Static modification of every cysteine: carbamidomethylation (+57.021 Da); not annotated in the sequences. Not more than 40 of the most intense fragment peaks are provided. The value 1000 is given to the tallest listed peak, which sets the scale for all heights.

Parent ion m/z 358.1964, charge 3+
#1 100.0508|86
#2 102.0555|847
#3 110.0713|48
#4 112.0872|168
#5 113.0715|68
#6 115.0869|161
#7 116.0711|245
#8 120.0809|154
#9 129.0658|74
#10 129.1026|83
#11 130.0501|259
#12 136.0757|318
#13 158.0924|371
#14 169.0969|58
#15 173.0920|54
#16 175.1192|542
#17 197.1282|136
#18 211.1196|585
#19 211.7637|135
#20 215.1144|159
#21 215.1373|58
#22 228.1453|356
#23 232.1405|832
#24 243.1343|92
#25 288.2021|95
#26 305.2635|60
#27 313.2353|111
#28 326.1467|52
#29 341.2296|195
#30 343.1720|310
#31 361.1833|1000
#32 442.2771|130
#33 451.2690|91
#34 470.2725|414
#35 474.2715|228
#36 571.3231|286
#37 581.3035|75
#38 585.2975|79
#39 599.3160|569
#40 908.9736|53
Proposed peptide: ARLEELEGR
Certainty: 0.99
Chemical formula: C44H77N15O16
Calculated monoisotopic mass: 1071.5673 Da
Precursor error: +0.1 ppm
Share of listed intensity explained: 77%
Bond coverage: 7 of 8
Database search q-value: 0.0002
Species: Cupriavidus necator
Precursor neutral mass: 1071.567 Da
Order taken from the database: A1-R2
Peaks accounted for:
#1 100.0508|86 unknown
#2 102.0555|847 imm E
#3 110.0713|48 unknown
#4 112.0872|168 imm R-NH3
#5 113.0715|68 unknown
#6 115.0869|161 unknown
#7 116.0711|245 unknown
#8 120.0809|154 unknown
#9 129.0658|74 unknown
#10 129.1026|83 unknown
#11 130.0501|259 unknown
#12 136.0757|318 unknown
#13 158.0924|371 y1-NH3
#14 169.0969|58 unknown
#15 173.0920|54 unknown
#16 175.1192|542 y1
#17 197.1282|136 unknown
#18 211.1196|585 b2-NH3
#19 211.7637|135 unknown
#20 215.1144|159 y2-NH3
#21 215.1373|58 int LE-CO
#22 228.1453|356 b2
#23 232.1405|832 y2
#24 243.1343|92 int LE
#25 288.2021|95 unknown
#26 305.2635|60 unknown
#27 313.2353|111 a3
#28 326.1467|52 unknown
#29 341.2296|195 b3
#30 343.1720|310 y3-H2O
#31 361.1833|1000 y3
#32 442.2771|130 a4
#33 451.2690|91 unknown
#34 470.2725|414 b4
#35 474.2715|228 y4
#36 571.3231|286 a5
#37 581.3035|75 b5-H2O
#38 585.2975|79 y5-H2O
#39 599.3160|569 b5
#40 908.9736|53 unknown

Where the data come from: The sample comes from Cupriavidus necator H16. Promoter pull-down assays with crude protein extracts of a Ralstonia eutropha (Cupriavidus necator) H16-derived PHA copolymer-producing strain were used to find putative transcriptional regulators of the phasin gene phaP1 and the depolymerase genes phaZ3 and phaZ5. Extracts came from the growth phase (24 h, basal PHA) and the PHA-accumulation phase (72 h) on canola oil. Sample details: strain: Re2058/pCB113 (derived from H16); material: promoter pull-down eluate from crude protein extract; medium: mineral salts medium with canola oil and urea; treatment: promoter DNA pull-down. Peptides were produced with trypsin as the protease. Spectra from Q Exactive HF. Note that fragments of known charge are reported as if singly charged.